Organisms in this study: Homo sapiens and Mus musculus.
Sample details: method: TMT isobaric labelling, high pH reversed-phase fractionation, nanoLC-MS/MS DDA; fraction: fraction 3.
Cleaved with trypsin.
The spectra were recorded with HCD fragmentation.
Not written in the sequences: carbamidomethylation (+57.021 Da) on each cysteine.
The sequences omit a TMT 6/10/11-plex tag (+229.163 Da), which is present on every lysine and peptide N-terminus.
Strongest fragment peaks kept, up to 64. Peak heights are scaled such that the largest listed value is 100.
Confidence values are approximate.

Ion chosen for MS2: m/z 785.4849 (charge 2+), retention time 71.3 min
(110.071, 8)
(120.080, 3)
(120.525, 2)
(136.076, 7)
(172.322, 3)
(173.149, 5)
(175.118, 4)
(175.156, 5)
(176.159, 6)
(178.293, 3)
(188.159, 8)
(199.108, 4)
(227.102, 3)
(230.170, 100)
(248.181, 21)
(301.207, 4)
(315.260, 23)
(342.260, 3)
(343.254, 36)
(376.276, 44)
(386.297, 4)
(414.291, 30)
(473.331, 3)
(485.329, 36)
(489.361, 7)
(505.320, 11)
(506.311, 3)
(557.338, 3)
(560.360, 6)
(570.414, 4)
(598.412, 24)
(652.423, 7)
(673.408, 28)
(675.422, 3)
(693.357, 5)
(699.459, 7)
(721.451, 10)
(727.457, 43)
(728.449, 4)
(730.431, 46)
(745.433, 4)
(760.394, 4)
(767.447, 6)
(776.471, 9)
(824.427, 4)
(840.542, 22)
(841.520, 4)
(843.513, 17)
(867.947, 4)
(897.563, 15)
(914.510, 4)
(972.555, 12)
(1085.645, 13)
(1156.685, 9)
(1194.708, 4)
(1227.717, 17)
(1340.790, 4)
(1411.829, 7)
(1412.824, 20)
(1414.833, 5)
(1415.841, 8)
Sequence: IAALELGPAEK (0.99)
Modifications: only the fixed ones
Elemental formula: C66[13C]8H126N14[15N]2O20
Specificity: one end was not made by the enzyme
Order not fixed by the main ion series: P8-A9
Matched peaks: 230.170 is tag ion, 730.431 is y_5, 376.276 is y_1, 727.457 is b_5, 343.254 is b_1, 485.329 is b_3, 414.291 is b_2, 673.408 is y_4, 598.412 is b_4, 315.260 is a_1, 840.542 is b_6, 843.513 is y_6, 1227.717 is y_10, 897.563 is b_7, 1085.645 is y_8, 972.555 is y_7, 505.320 is y_2, 1156.685 is y_9, 699.459 is a_5, 386.297 is a_2